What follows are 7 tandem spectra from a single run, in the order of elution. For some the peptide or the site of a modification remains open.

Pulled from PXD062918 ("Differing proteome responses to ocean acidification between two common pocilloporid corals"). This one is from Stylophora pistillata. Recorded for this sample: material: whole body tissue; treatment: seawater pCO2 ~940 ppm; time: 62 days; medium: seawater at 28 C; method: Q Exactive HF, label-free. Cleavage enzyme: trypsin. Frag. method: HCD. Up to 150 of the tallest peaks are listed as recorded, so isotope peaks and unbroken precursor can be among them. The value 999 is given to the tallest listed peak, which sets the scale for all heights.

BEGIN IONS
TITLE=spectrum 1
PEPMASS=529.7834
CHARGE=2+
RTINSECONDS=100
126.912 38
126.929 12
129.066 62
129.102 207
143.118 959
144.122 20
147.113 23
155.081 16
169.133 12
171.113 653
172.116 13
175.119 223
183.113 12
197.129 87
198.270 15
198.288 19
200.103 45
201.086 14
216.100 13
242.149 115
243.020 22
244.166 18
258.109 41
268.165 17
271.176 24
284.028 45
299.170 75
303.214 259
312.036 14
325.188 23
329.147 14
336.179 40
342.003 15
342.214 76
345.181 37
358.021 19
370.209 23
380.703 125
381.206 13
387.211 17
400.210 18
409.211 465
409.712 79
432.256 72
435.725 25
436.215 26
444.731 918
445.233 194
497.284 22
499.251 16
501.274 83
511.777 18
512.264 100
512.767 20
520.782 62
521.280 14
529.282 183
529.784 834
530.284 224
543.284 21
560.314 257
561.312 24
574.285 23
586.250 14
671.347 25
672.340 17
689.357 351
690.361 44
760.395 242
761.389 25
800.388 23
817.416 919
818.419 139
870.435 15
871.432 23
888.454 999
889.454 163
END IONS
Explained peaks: 175.12 (y1), 303.21 (y2), 432.26 (y3), 560.31 (y4), 689.36 (y5), 345.18 (y5++), 760.40 (y6), 380.70 (y6++), 817.42 (y7), 409.21 (y7++), 888.45 (y8), 444.73 (y8++), 501.27 (y9++), 171.11 (b2), 242.15 (b3), 299.17 (b4), 370.21 (b5), 499.25 (b6), 543.28 (y4-NH3), 671.35 (y5-H2O), 336.18 (y5-H2O++), 800.39 (y7-NH3), 400.21 (y7-H2O++), 870.44 (y8-H2O), 871.43 (y8-NH3), 435.73 (y8-H2O++), 436.22 (y8-NH3++), 143.12 (a2), 271.18 (a4), 342.21 (a5), 520.78 (precursor-H2O++), 529.78 (precursor++), 129.07 (int(AG)), 200.10 (int(AGA)), 201.09 (int(AE)), 258.11 (int(EQ)), 329.15 (int(AEQ)), 144.12 (a2 isotope), 172.12 (b2 isotope), 381.21 (y6++ isotope), 409.71 (y7++ isotope), 445.23 (y8++ isotope), 521.28 (precursor-H2O++ isotope), 530.28 (precursor++ isotope), 561.31 (y4 isotope), 690.36 (y5 isotope), 818.42 (y7 isotope), 889.45 (y8 isotope)
First choice: GLAGAEQEKR
Chance of being right: 0.99
Intensity explained: 90% | From protein: Rootletin (CROCC, A0A2B4S4W2) | Order taken from the database: none

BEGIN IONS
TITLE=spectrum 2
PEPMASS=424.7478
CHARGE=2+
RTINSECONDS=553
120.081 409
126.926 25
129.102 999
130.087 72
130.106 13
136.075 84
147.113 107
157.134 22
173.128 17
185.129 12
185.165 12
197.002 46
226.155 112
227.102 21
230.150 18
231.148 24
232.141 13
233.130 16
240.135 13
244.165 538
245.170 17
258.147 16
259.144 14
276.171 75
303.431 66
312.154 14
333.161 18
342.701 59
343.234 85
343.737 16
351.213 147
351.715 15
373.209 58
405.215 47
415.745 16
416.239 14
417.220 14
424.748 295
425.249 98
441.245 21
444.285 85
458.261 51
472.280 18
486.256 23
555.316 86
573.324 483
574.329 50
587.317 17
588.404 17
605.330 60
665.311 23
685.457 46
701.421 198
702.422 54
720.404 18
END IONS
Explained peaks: 147.11 (y1), 244.17 (y2), 444.29 (y4), 573.32 (y5), 701.42 (y6), 351.21 (y6++), 276.17 (b2), 405.22 (b3), 605.33 (b5), 129.10 (y1-H2O), 130.09 (y1-NH3), 226.16 (y2-H2O), 555.32 (y5-H2O), 342.70 (y6-NH3++), 259.14 (b2-NH3), 587.32 (b5-H2O), 415.75 (precursor-H2O++), 416.24 (precursor-NH3++), 424.75 (precursor++), 230.15 (int(KE-CO)), 240.14 (int(KE-H2O)), 258.15 (int(KE)), 458.26 (int(KESL)), 120.08 (imm. F), 130.11 (y1-H2O isotope), 245.17 (y2 isotope), 351.72 (y6++ isotope), 425.25 (precursor++ isotope), 574.33 (y5 isotope), 702.42 (y6 isotope)
First choice: FKESLPK
Chance of being right: 0.75

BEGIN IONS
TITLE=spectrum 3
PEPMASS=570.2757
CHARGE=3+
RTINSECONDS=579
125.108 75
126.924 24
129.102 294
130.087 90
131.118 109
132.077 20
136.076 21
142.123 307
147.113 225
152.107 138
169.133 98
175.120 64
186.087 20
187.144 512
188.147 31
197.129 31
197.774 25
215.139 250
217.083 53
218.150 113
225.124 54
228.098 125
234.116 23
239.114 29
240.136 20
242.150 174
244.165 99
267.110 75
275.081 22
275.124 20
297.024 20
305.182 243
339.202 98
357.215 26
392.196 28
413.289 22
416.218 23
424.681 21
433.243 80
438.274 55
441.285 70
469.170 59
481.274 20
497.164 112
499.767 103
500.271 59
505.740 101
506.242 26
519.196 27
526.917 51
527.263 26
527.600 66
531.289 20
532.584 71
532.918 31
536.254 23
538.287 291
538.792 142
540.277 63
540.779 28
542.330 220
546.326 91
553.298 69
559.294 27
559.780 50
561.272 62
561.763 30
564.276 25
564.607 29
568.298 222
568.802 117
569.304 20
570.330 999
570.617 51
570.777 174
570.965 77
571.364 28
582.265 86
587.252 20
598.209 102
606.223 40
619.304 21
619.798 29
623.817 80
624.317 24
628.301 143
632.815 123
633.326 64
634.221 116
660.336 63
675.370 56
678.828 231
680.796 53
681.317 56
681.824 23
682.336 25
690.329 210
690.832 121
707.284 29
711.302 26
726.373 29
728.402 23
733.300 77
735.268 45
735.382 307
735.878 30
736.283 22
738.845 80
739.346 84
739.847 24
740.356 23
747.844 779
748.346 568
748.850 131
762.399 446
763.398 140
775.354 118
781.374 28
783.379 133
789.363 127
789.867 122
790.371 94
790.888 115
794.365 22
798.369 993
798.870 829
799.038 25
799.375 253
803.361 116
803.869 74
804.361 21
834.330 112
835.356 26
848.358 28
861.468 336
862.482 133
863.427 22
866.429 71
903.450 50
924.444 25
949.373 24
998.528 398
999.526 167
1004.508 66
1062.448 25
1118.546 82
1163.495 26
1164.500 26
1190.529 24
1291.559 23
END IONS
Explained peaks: -
First choice: unknown

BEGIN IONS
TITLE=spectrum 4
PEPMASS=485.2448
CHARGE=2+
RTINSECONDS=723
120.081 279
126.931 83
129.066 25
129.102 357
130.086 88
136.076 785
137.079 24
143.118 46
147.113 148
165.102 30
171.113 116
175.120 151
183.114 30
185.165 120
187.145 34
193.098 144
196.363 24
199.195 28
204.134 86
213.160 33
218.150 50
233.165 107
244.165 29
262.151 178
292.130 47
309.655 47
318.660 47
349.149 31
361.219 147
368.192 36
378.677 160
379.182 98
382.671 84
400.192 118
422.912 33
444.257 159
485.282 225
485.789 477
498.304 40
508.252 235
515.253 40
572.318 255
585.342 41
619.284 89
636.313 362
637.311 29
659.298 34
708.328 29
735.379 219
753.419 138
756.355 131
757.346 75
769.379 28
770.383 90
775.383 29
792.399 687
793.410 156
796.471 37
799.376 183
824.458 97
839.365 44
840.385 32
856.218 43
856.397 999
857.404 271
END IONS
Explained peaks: 175.12 (y1), 262.15 (y2), 361.22 (y3), 508.25 (y4), 636.31 (y5), 318.66 (y5++), 799.38 (y6), 400.19 (y6++), 856.40 (y7), 171.11 (b2), 444.26 (y4-CH4SO), 572.32 (y5-CH4SO), 619.28 (y5-NH3), 309.66 (y5-H2O++), 735.38 (y6-CH4SO), 368.19 (y6-CH4SO++), 792.40 (y7-CH4SO), 839.37 (y7-NH3), 143.12 (a2), 292.13 (int(YQ)), 349.15 (int(GYQ)), 136.08 (imm. Y), 137.08 (imm. Y isotope), 637.31 (y5 isotope), 857.40 (y7 isotope)
First choice: IGYQM(+15.99)VSR
Chance of being right: 0.99
Intensity explained: 58% | Order taken from the database: none

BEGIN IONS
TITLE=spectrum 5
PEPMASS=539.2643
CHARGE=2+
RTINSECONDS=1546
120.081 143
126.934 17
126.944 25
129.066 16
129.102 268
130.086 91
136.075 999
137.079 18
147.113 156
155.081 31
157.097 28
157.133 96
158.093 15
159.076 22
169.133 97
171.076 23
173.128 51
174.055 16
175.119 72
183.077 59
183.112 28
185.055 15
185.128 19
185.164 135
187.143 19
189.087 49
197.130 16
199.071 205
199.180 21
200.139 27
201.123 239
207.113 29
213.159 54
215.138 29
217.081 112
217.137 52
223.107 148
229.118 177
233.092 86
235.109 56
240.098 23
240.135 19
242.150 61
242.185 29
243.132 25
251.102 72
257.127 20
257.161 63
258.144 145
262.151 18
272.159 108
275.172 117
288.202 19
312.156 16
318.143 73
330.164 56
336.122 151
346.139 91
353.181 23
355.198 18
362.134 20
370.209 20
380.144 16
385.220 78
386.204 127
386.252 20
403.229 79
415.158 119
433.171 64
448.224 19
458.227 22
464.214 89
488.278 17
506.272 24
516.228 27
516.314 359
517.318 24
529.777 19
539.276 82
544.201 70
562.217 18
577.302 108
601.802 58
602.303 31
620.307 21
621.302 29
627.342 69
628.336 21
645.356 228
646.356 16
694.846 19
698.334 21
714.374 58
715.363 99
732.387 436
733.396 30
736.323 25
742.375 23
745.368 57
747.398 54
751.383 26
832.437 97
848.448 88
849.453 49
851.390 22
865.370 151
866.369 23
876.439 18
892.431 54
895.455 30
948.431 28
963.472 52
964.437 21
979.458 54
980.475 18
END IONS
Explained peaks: 147.11 (y1), 275.17 (y2), 403.23 (y3), 516.31 (y4), 645.36 (y5), 732.39 (y6), 895.46 (y7), 448.22 (y7++), 183.08 (b2), 346.14 (b3), 433.17 (b4), 562.22 (b5), 129.10 (y1-H2O), 130.09 (y1-NH3), 257.16 (y2-H2O), 258.14 (y2-NH3), 385.22 (y3-H2O), 386.20 (y3-NH3), 627.34 (y5-H2O), 714.37 (y6-H2O), 715.36 (y6-NH3), 415.16 (b4-H2O), 544.20 (b5-H2O), 155.08 (a2), 318.14 (a3), 189.09 (int(SE-CO)), 199.07 (int(SE-H2O)), 207.11 (int(AY-CO)), 215.14 (int(EL-CO)), 217.08 (int(SE)), 223.11 (int(YS-CO)), 233.09 (int(YS-H2O)), 235.11 (int(AY)), 242.15 (int(LQ)), 243.13 (int(EL)), 251.10 (int(YS)), 312.16 (int(SEL-H2O)), 330.16 (int(SEL)), 362.13 (int(YSE-H2O)), 370.21 (int(LQQ)), 380.14 (int(YSE)), 458.23 (int(SELQ)), 136.08 (imm. Y), 137.08 (imm. Y isotope), 517.32 (y4 isotope), 646.36 (y5 isotope), 733.40 (y6 isotope)
First choice: (-17.03)-QAYSELQQK
Chance of being right: 0.99
Intensity explained: 61% | From protein: Stress-70 protein, mitochondrial (HSPA9, A0A2B4SUV2) | Order taken from the database: Q1-A2

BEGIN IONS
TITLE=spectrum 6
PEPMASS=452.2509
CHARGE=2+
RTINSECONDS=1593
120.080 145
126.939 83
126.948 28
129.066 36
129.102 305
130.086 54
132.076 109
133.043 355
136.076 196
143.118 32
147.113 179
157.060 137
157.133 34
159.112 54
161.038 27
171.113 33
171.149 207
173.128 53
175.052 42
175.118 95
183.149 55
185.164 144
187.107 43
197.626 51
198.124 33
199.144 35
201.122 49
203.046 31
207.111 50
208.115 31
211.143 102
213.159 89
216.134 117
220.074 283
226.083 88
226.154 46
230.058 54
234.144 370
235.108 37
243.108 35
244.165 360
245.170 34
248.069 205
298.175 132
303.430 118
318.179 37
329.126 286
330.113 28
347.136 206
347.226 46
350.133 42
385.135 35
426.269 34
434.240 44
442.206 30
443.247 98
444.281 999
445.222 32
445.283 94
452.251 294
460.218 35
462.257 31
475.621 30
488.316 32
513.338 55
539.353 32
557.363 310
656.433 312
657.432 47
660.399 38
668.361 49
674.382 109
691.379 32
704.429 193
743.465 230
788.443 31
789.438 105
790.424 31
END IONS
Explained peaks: 147.11 (y1), 234.14 (y2), 347.23 (y3), 444.28 (y4), 557.36 (y5), 656.43 (y6), 743.47 (y7), 248.07 (b2), 347.14 (b3), 460.22 (b4), 129.10 (y1-H2O), 130.09 (y1-NH3), 216.13 (y2-H2O), 426.27 (y4-H2O), 539.35 (y5-H2O), 230.06 (b2-H2O), 329.13 (b3-H2O), 442.21 (b4-H2O), 133.04 (a1), 220.07 (a2), 443.25 (precursor-H2O++), 452.25 (precursor++), 159.11 (int(SV-CO)), 173.13 (int(LS-CO)), 183.15 (int(LP-CO)), 185.16 (int(VL-CO)), 187.11 (int(SV)), 201.12 (int(LS)), 211.14 (int(LP)), 213.16 (int(VL)), 298.18 (int(PLS)), 445.28 (y4 isotope), 657.43 (y6 isotope)
First choice: C(+57.02)SVLPLSK
Chance of being right: 0.99
Intensity explained: 65% | From protein: Glycine--tRNA ligase (GARS, A0A2B4RUV7) | Order taken from the database: none

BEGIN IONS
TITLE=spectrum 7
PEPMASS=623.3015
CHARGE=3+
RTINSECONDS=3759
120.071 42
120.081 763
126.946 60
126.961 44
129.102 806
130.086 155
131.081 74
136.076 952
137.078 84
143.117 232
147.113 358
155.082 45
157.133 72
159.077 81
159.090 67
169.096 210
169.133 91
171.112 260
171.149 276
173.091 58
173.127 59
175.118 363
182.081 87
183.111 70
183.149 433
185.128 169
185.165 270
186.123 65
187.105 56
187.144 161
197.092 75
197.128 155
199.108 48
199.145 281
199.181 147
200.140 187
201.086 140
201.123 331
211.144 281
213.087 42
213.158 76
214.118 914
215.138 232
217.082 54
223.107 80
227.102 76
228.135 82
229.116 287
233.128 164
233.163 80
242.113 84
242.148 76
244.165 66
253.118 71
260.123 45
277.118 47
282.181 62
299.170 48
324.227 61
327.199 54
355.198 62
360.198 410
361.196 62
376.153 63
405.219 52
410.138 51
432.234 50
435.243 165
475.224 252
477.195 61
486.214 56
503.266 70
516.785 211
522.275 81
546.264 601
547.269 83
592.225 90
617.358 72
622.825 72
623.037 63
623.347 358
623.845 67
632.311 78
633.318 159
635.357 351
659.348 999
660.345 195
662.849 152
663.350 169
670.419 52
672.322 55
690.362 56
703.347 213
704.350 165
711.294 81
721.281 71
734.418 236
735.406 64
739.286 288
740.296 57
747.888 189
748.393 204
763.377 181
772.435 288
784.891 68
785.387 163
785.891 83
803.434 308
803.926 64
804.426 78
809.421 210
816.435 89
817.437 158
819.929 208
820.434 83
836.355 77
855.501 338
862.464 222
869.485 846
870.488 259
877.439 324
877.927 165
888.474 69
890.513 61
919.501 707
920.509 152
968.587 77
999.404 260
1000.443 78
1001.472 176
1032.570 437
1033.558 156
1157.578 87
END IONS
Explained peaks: 175.12 (y1), 360.20 (y3), 475.22 (y4), 546.26 (y5), 659.35 (y6), 772.44 (y7), 869.49 (y8), 435.24 (y8++), 516.79 (y9++), 217.08 (b2), 477.20 (b4), 592.23 (b5), 739.29 (b6), 836.36 (b7), 999.40 (b8), 721.28 (b6-H2O), 324.23 (int(PII)), 376.15 (int(DLM(+15.99))), 410.14 (int(M(+15.99)DF)), 120.08 (imm. F), 136.08 (imm. Y), 137.08 (imm. Y isotope), 547.27 (y5 isotope), 870.49 (y8 isotope)
First choice: TDLM(+15.99)DFPYPIIADQGR
Chance of being right: 0.95
Intensity explained: 30% | From protein: Peroxiredoxin-6 (PRDX6, A0A2B4S293) | Order taken from the database: T1-D2, L3-M4, Q14-G15